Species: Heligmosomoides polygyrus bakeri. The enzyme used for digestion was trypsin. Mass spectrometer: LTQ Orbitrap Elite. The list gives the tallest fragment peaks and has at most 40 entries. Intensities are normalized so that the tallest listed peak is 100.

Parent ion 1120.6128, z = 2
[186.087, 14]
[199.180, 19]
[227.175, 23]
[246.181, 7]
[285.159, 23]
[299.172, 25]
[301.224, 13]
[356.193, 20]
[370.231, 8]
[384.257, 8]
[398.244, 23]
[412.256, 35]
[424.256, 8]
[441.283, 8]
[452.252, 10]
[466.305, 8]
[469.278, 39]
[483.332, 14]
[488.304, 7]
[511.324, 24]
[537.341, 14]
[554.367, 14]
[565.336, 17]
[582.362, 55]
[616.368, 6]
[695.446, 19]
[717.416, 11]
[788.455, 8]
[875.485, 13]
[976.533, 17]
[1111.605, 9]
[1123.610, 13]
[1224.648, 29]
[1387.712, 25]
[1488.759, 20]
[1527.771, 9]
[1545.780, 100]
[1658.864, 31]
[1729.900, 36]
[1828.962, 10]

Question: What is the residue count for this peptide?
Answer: A total of 21 residues.

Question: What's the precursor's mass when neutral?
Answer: It comes to 2239.211 Da, via (m/z − 1.00728) × 2.

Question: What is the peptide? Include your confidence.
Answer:
- LIGQVAIGTYTFTSATQEIVK - secure, 99%

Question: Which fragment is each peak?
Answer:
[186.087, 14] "internal GQ"
[199.180, 19] "a2"
[227.175, 23] "b2"
[246.181, 7] "y2"
[285.159, 23] "?"
[299.172, 25] "internal IGQ"
[301.224, 13] "?"
[356.193, 20] "internal GQVA"
[370.231, 8] "?"
[384.257, 8] "?"
[398.244, 23] "?"
[412.256, 35] "b4"
[424.256, 8] "?"
[441.283, 8] "?"
[452.252, 10] "?"
[466.305, 8] "?"
[469.278, 39] "?"
[483.332, 14] "a5"
[488.304, 7] "y4"
[511.324, 24] "b5"
[537.341, 14] "?"
[554.367, 14] "a6"
[565.336, 17] "b6-NH3"
[582.362, 55] "b6"
[616.368, 6] "y5"
[695.446, 19] "b7"
[717.416, 11] "y6"
[788.455, 8] "y7"
[875.485, 13] "y8"
[976.533, 17] "y9"
[1111.605, 9] "parent-H2O(2+)"
[1123.610, 13] "y10"
[1224.648, 29] "y11"
[1387.712, 25] "y12"
[1488.759, 20] "y13"
[1527.771, 9] "y14-H2O"
[1545.780, 100] "y14"
[1658.864, 31] "y15"
[1729.900, 36] "y16"
[1828.962, 10] "y17"

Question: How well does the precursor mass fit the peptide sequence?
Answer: Computed m/z 1120.6123, giving +0.5 ppm error.